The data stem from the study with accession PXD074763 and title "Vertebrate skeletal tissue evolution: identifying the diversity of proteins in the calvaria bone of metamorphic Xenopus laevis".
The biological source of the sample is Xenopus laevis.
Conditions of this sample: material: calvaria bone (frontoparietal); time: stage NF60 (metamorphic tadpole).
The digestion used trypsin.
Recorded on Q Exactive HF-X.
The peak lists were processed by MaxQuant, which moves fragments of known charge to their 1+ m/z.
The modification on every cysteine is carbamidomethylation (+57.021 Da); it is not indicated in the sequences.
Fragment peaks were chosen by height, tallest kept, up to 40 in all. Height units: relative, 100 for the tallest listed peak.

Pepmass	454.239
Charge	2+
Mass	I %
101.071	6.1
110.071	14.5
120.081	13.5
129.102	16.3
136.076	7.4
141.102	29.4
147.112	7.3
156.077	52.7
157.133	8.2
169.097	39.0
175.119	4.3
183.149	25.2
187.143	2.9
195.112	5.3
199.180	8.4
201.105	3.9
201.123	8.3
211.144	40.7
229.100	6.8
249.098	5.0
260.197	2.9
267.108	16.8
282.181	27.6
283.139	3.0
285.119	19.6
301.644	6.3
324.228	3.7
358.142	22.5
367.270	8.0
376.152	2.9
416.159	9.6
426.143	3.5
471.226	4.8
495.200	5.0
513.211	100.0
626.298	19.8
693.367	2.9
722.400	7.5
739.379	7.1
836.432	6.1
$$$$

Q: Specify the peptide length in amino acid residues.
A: The peptide is 8 residues long.

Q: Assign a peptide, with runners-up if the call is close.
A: APLIPMEH, probability 0.99

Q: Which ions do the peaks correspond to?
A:
- 513.211: y4
- 156.077: y1
- 211.144: internal PL
- 169.097: b2
- 141.102: a2
- 282.181: b3
- 183.149: internal PL-CO
- 358.142: internal PME
- 626.298: y5
- 285.119: y2
- 267.108: y2-H2O
- 110.071: immonium H
- 416.159: y3
- 739.379: y6
- 229.100: internal PM
- 836.432: y7
- 495.200: y4-H2O
- 471.226: internal IPME
- 201.105: internal PM-CO
- 324.228: internal PLI

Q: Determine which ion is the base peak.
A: The ion y4 gives the peak at m/z 513.211; it corresponds to the last 4 residues (PMEH), charge 1+.

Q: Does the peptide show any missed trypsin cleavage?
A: Missed cleavages: none.